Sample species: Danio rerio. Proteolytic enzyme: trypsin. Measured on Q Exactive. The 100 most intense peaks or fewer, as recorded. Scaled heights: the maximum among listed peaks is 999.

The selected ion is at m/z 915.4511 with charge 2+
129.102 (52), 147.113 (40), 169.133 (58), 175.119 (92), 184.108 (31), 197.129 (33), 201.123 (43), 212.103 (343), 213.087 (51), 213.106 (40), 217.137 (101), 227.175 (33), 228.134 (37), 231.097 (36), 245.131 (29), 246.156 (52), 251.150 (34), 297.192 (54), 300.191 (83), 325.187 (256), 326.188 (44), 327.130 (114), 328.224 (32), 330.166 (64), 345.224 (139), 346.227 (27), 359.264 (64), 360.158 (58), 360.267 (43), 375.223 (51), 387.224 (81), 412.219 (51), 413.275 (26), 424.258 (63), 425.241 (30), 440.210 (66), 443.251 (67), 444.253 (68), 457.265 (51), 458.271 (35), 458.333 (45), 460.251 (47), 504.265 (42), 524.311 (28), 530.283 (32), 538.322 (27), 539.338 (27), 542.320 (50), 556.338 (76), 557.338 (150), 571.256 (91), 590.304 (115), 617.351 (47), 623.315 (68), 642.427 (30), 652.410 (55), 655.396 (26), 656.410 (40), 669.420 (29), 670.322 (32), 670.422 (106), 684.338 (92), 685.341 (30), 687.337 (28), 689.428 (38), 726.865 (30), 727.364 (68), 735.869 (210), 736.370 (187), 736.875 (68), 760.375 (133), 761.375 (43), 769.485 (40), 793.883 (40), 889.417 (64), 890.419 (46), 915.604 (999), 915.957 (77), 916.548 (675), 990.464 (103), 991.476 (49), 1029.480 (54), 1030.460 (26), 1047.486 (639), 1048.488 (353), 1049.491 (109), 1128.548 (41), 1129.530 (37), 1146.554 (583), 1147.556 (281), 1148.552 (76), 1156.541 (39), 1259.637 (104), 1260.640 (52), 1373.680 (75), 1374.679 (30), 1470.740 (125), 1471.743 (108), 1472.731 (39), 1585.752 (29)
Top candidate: IMDPNIVGTEHYDVAR (0.99)
PTMs: none
Molecular formula: C79H124N22O26S
Calculated mass: 1828.8778 Da
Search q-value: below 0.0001
Protein: ATP synthase subunit beta (atp5f1b, A8WGC6)
Residues: 396-411
Neutral mass: 1828.888 Da
Order not fixed by the main ion series: I1-M2
Peak annotations: 1047.49 (y9) | 1146.55 (y10) | 1048.49 (y9 isotope) | 212.10 (internal PN) | 1147.56 (y10 isotope) | 325.19 (internal PNI) | 735.87 (y13^2) | 736.37 (y13^2 isotope) | 345.22 (y3) | 760.38 (y6) | 1470.74 (y13) | 327.13 (internal DPN) | 1049.49 (y9 2nd isotope) | 1471.74 (y13 isotope) | 1259.64 (y11) | 990.46 (y8) | 217.14 (a2) | 175.12 (y1) | 684.34 (b6) | 571.26 (b5) | 1148.55 (y10 2nd isotope) | 1373.68 (y12) | 736.88 (y13^2 2nd isotope) | 727.36 (y13-17^2) | 623.32 (y5) | 889.42 (y7) | 424.26 (internal PNIV) | 360.16 (b3) | 1029.48 (y9-18) | 1260.64 (y11 isotope) | 246.16 (y2) | 213.09 (internal DP) | 460.25 (y4) | 890.42 (y7 isotope) | 326.19 (internal PNI isotope) | 761.38 (y6 isotope) | 1128.55 (y10-18) | 213.11 (internal PN isotope) | 1129.53 (y10-17) | 228.13 (internal NI) | 231.10 (internal TE) | 184.11 (internal PN-28) | 1374.68 (y12 isotope) | 726.87 (y13-18^2) | 685.34 (b6 isotope) | 245.13 (b2) | 1585.75 (y14) | 687.34 (y12^2) | 346.23 (y3 isotope) | 1030.46 (y9-17)